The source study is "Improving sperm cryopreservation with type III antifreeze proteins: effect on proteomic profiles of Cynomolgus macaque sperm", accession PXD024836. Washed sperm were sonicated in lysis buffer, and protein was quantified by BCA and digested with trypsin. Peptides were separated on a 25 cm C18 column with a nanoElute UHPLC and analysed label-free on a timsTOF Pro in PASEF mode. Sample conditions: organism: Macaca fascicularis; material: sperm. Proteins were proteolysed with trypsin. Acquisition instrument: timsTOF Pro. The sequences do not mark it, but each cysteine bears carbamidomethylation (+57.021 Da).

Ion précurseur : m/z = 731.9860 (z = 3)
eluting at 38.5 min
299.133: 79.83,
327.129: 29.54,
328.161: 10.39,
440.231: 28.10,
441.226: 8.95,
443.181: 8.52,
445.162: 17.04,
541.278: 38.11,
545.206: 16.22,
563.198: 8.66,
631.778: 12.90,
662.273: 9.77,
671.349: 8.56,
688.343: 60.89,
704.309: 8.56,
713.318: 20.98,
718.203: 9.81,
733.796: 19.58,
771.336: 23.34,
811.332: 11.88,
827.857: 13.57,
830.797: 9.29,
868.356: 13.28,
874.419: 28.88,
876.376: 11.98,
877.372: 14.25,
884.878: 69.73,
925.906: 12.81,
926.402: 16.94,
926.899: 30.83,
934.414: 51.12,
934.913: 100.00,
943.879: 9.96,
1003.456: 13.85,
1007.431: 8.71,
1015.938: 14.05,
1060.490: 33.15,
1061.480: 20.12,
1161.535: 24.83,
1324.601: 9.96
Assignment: YYVNNDTYTGEWFTHQR (prob. 0.99)
Mods: none
Molecular formula: C100H132N26O31
Monoisotopic mass: 2192.9552 Da
Cleavages seen: 13 of 16
Precursor neutral mass: 2192.936 Da
Termini: one end was not made by the enzyme
Order not fixed by the main ion series: N5-D6, H15-R17
Fragment assignments:
- 299.133: a2
- 327.129: b2
- 440.231: y3
- 443.181: VNND internal
- 445.162: NNDT internal
- 541.278: y4
- 688.343: y5
- 704.309: y11-18^2+
- 713.318: y11^2+
- 827.857: y13^2+
- 874.419: y6
- 876.376: y14-17^2+
- 884.878: y14^2+
- 925.906: y15-17^2+
- 926.402: y15-17^2+ 13C
- 926.899: y15-17^2+ 13C2
- 934.414: y15^2+
- 934.913: y15^2+ 13C
- 1003.456: y7
- 1007.431: y16-17^2+
- 1015.938: y16^2+
- 1060.490: y8
- 1161.535: y9
- 1324.601: y10